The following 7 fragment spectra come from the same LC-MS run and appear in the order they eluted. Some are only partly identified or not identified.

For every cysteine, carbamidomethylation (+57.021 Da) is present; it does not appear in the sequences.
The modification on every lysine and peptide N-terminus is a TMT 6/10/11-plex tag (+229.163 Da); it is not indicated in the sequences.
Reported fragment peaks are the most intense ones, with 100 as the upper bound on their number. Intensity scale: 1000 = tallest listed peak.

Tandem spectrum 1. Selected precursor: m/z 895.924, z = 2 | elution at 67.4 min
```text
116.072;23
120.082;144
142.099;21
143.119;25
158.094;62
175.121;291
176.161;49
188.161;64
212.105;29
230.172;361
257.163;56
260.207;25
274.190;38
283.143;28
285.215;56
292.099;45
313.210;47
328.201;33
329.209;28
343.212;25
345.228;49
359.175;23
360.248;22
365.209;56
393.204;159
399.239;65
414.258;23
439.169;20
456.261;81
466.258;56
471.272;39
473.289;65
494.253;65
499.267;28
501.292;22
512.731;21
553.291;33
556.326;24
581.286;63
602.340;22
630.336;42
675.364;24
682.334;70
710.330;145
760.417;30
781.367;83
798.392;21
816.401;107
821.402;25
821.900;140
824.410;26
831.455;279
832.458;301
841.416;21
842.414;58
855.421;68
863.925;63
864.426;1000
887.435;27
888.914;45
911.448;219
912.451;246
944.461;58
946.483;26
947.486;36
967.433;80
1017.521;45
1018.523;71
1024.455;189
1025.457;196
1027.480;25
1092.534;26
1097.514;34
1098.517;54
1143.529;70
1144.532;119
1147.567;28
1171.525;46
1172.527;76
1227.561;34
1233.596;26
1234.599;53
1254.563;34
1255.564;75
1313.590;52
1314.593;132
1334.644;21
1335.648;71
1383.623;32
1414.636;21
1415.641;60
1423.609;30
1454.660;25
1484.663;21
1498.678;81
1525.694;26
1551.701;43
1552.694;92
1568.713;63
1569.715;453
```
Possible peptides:
  M[+31.9898]TSEADAGFM[+15.9949]QAVR	90%
PTMs: dioxidation on M1 and oxidation on M10; Monoisotopic mass: 1789.8178 Da; Explained intensity: 38%; Neutral mass: 1789.833 Da
Assignments: imm(F) (120.082), y1-NH3 (158.094), y1 (175.121), whole tag (230.172), y2-NH3 (257.163), y2 (274.190), y3-NH3 (328.201), y3 (345.228), a1 (365.209), b1 (393.204), y4-NH3 (456.261), a2 (466.258), y4 (473.289), b2 (494.253), a3 (553.291), y5-CH4SO (556.326), b3 (581.286), a4 (682.334), b4 (710.330), y7-CH4SO (760.417), b5 (781.367), y7 (824.410), y8-CH4SO (831.455), parent-CH4SO++ (863.925), y9-CH4SO (946.483), b7 (967.433), y10-CH4SO (1017.521), b8 (1024.455), b8 13C (1025.457), a9 (1143.529), b9 (1171.525), y12-CH4SO (1233.596), b10-CH4SO (1254.563), y13-CH4SO (1334.644)

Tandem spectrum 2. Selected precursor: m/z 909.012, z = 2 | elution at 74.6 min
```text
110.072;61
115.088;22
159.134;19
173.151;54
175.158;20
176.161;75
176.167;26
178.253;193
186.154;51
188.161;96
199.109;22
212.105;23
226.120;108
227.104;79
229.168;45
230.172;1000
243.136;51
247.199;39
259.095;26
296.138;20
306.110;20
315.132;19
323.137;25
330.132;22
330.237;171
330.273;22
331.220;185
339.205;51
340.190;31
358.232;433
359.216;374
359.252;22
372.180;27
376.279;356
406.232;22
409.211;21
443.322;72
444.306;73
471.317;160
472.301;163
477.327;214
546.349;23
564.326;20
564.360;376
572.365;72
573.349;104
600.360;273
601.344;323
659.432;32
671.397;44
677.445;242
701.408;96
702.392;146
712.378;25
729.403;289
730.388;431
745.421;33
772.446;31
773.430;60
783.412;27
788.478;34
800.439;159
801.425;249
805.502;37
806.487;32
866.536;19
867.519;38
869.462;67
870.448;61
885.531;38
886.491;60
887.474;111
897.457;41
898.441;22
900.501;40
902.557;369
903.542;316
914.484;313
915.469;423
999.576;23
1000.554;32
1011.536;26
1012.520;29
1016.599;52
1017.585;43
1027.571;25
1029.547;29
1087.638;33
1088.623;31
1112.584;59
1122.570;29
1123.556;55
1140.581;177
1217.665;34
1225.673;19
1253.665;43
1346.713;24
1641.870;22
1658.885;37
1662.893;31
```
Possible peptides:
  QLEEAN[+0.9840]PQLSTK	90%
PTMs: deamidation on N6; Monoisotopic mass: 1815.9984 Da; Explained intensity: 58%; Neutral mass: 1816.009 Da
Assignments: int. PQ (226.120), whole tag (230.172), int. LE (243.136), int. EE (259.095), int. EEA (330.132), a1 (330.237), int. PQL (339.205), b1 (358.232), y1-NH3 (359.252), int. LEE (372.180), y1 (376.279), a2 (443.322), b2 (471.317), y2 (477.327), y3-H2O (546.349), y3 (564.360), a3 (572.365), b3 (600.360), y4-H2O (659.432), y4 (677.445), a4 (701.408), b4-NH3 (712.378), b4 (729.403), a5 (772.446), b5-NH3 (783.412), y5-NH3 (788.478), b5 (800.439), y5 (805.502), y6-NH3 (885.531), a6 (887.474), b6-H2O (897.457), b6-NH3 (898.441), parent-NH3++ (900.501), y6 (902.557), b6 (915.469), y7-H2O (999.576), y7-NH3 (1000.554), b7 (1012.520), y7 (1017.585), y8 (1088.623), a8 (1112.584), b8-H2O (1122.570), b8-NH3 (1123.556), b8 (1140.581), y9 (1217.665), a9 (1225.673), b9 (1253.665), y10 (1346.713)

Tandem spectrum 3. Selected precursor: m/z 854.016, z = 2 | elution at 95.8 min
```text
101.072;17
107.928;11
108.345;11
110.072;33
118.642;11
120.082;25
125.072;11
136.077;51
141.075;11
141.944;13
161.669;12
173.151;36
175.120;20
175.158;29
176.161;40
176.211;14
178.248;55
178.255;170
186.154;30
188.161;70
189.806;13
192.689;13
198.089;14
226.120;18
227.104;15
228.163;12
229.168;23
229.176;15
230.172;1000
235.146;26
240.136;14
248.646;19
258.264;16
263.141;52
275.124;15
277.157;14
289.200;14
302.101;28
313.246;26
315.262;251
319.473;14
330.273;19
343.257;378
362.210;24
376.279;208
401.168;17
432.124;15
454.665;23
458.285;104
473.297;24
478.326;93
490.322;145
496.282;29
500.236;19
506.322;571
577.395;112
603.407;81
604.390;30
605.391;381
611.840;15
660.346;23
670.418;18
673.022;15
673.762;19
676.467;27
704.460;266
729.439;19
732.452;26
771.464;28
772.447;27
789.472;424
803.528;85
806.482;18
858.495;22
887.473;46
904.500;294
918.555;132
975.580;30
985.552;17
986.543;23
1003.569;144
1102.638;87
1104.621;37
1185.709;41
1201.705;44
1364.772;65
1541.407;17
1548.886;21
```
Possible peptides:
  IYVVVN[+0.9840]GEINK	99%
PTMs: deamidation on N6; Monoisotopic mass: 1706.0020 Da; Explained intensity: 80%; Neutral mass: 1706.017 Da
Assignments: imm(Y) (136.077), whole tag (230.172), int. YV-CO (235.146), int. YV (263.141), int. N[+0.9840]GE (302.101), a1 (315.262), b1 (343.257), int. YVV (362.210), y1 (376.279), int. VN[+0.9840]GE (401.168), y2-NH3 (473.297), a2 (478.326), y2 (490.322), b2 (506.322), a3 (577.395), y3 (603.407), b3 (605.391), a4 (676.467), b4 (704.460), y4 (732.452), y5-H2O (771.464), y5-NH3 (772.447), y5 (789.472), b5 (803.528), y6-NH3 (887.473), y6 (904.500), b6 (918.555), b7 (975.580), y7-H2O (985.552), y7-NH3 (986.543), y7 (1003.569), y8 (1102.638), b8 (1104.621), y9 (1201.705), y10 (1364.772)

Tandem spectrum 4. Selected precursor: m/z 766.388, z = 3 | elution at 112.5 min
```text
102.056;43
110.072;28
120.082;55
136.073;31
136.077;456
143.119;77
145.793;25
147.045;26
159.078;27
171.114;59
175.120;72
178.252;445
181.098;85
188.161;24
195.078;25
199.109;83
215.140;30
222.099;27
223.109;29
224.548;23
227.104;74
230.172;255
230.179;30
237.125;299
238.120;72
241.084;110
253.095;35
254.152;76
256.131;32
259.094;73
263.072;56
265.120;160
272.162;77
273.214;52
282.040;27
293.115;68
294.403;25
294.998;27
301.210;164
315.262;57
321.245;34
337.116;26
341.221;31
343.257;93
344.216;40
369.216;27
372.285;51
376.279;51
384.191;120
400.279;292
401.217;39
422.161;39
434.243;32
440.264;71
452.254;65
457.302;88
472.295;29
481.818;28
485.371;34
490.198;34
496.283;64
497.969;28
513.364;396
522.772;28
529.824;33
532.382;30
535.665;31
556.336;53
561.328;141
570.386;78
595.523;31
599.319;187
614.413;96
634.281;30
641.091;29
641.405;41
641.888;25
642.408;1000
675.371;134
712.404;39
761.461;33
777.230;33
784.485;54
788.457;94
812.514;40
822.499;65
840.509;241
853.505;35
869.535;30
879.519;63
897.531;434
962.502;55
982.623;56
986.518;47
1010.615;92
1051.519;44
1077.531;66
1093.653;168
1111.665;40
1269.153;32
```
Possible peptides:
  IW[+31.9898]NLM[+15.9949]DAVDSYIPTPER	75%
Neutral mass: 2296.142 Da
Assignments: imm(E) (102.056), imm(Y) (136.077), y1 (175.120), whole tag (230.172), a1 (315.262), b1 (343.257), y3-NH3 (384.191), y3 (401.217), b2 (561.328), y5 (599.319), b3 (675.371), y6 (712.404), b4 (788.457), y8 (962.502), b6-CH4SO (986.518), y9 (1077.531)

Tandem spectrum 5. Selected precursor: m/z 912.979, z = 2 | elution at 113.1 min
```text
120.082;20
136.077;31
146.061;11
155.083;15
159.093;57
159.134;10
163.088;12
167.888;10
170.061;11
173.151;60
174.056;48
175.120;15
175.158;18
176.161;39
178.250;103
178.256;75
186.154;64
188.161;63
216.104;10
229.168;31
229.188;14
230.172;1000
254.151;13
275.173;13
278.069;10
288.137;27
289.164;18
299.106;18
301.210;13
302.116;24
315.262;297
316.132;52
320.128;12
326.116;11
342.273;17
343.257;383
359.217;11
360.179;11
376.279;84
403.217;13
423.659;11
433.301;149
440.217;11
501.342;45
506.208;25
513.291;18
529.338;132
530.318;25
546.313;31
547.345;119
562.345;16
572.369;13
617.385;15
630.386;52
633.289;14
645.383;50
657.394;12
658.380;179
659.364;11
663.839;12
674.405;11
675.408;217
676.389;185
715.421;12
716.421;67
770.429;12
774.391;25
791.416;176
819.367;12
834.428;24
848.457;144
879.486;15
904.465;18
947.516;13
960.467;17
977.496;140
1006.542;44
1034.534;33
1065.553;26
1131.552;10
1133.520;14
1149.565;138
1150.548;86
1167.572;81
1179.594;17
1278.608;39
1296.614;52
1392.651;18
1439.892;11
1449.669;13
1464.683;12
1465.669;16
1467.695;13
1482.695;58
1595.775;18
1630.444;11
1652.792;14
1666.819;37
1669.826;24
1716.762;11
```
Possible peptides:
  IWEW[+3.9949]WDENGK	90%
PTMs: oxidation to kynurenine on W4; Monoisotopic mass: 1823.9248 Da; Explained intensity: 71%; Neutral mass: 1823.943 Da
Assignments: imm(W) (159.093), whole tag (230.172), int. WE-CO (288.137), int. WD (302.116), a1 (315.262), int. WE (316.132), int. EW[+3.9949] (320.128), b1 (343.257), y1 (376.279), y2 (433.301), a2 (501.342), int. WEW[+3.9949] (506.208), b2 (529.338), y3-NH3 (530.318), y3 (547.345), a3 (630.386), b3 (658.380), y4-NH3 (659.364), y4 (676.389), y5-NH3 (774.391), y5 (791.416), b4 (848.457), parent-NH3++ (904.465), y6-NH3 (960.467), y6 (977.496), a5 (1006.542), b5 (1034.534), b6-H2O (1131.552), b6 (1149.565), y7-NH3 (1150.548), y7 (1167.572), b7 (1278.608), y8 (1296.614), b8 (1392.651), b9 (1449.669), y9-H2O (1464.683), y9-NH3 (1465.669), y9 (1482.695)

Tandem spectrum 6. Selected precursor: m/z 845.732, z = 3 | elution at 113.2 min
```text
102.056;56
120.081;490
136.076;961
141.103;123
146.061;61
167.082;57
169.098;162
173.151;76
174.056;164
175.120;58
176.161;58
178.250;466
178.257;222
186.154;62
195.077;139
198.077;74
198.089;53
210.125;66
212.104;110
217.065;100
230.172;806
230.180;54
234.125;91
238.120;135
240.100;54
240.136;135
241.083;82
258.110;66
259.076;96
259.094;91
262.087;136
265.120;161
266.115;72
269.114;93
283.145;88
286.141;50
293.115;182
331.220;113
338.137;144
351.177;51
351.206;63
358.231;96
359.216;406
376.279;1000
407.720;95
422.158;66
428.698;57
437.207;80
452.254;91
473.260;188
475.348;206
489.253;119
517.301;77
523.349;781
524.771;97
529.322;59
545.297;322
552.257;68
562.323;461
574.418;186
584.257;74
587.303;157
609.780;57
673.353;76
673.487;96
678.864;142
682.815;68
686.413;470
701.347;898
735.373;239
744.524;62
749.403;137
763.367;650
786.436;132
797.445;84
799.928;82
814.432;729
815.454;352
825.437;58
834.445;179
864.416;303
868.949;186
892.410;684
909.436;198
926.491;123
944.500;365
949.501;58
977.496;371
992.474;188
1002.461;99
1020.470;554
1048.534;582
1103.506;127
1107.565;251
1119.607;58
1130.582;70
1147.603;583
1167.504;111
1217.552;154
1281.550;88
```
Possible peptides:
  EWW[+31.9898]EQM[+15.9949]NFYEEYFK	90%
PTMs: dioxidation on W3 and oxidation on M6; Monoisotopic mass: 2534.1506 Da; Explained intensity: 48%; Neutral mass: 2534.174 Da
Assignments: imm(E) (102.056), imm(F) (120.081), imm(Y) (136.076), whole tag (230.172), a1 (331.220), b1 (359.216), y1 (376.279), int. YEE (422.158), a2 (517.301), y2 (523.349), b2 (545.297), y3 (686.413), a3 (735.373), b3 (763.367), y4-H2O (797.445), y4 (815.454), a4 (864.416), b4 (892.410), y5-H2O (926.491), y5 (944.500), a5 (992.474), b5-H2O (1002.461), b5 (1020.470), b6-CH4SO (1103.506), y6 (1107.565), b6 (1167.504), b7-CH4SO (1217.552), b7 (1281.550)

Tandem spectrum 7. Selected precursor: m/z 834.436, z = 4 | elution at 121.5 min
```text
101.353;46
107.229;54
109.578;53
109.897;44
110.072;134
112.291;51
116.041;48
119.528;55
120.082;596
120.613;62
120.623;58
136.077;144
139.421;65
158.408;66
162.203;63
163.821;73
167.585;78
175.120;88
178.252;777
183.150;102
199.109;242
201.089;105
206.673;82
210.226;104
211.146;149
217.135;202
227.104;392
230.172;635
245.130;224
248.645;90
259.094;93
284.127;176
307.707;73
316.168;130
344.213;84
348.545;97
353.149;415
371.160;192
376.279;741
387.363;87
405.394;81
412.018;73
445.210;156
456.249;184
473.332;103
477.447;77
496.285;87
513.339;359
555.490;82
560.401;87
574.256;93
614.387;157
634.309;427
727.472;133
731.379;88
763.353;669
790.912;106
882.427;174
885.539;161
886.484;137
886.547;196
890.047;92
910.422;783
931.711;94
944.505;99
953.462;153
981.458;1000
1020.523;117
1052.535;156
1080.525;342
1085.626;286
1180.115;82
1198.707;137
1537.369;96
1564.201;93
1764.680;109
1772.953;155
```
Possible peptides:
  W[+31.9898]ADEFAVPEGSIPFAEELAEGTLTHK	85%
PTMs: dioxidation on W1; Monoisotopic mass: 3333.6811 Da; Explained intensity: 66%; Neutral mass: 3333.715 Da
Assignments: imm(H) (110.072), imm(F) (120.082), int. IP-CO (183.150), int. PE-CO (199.109), int. AE (201.089), int. IP (211.146), int. PF-CO (217.135), int. PE (227.104), whole tag (230.172), int. PF (245.130), int. EE (259.094), int. PEG (284.127), int. PFA (316.168), int. PEGS (371.160), y1 (376.279), int. PFAE (445.210), y2 (513.339), int. PFAEE (574.256), y3 (614.387), b3 (634.309), y4 (727.472), b4 (763.353), a5 (882.427), y6 (885.539), y14++ (886.484), b5 (910.422), a6 (953.462), b6 (981.458), a7 (1052.535), b7 (1080.525), y8 (1085.626), y9 (1198.707)

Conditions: Derived from Desulfitobacterium hafniense DCB-2. Cell pellets sonicated, SDS-solubilised, FASP digestion with Lys-C/trypsin, TMT10plex labelling, pooled, OFF-Gel fractionation into 12 fractions; nano RP C18 LC on Orbitrap Fusion Lumos, top-speed DDA with HCD. Sample conditions: strain: DCB-2; material: cells; extract: OFF-Gel peptide fraction; fraction: 01. Digest: trypsin. Note that the data were acquired on Orbitrap Fusion Lumos with HCD fragmentation.